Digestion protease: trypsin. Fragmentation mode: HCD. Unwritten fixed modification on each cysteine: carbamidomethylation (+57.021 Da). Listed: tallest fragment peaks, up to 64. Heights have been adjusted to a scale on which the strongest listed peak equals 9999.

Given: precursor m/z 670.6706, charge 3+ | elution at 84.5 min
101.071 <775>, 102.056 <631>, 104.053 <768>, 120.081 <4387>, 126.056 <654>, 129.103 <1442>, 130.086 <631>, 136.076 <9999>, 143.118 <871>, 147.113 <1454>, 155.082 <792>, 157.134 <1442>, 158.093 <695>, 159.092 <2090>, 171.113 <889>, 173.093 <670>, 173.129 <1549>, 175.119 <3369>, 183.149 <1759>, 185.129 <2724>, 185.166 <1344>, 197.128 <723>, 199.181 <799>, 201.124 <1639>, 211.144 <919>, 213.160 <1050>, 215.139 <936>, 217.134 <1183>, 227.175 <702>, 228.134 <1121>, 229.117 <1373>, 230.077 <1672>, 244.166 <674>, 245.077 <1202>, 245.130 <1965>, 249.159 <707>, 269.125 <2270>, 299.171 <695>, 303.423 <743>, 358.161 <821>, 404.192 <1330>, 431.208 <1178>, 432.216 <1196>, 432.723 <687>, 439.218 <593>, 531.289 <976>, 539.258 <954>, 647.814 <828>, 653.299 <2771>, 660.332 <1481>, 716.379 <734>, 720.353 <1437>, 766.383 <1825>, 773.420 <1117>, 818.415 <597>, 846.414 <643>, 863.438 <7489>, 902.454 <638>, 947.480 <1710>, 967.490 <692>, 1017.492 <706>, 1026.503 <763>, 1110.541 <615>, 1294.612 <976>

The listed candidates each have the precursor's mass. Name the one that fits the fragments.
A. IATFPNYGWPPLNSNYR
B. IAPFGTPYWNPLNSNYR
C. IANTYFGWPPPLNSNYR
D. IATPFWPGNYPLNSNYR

D

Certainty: 0.99
Fragment assignments:
mz,ion
175.119,y1
539.258,y4
653.299,y5
766.383,y6
863.438,y7
432.216,y7++
1026.503,y8
1294.612,y11
647.814,y11++
185.129,b2
716.379,b6
158.093,y1-NH3
846.414,y7-NH3
157.134,a2
155.082,PG internal
173.093,AT internal
183.149,PL-CO internal
211.144,PL internal
217.134,PF-CO internal
228.134,LN internal
245.130,PF internal
269.125,PGN internal
431.208,PFW internal
120.081,imm. F
136.076,imm. Y
159.092,imm. W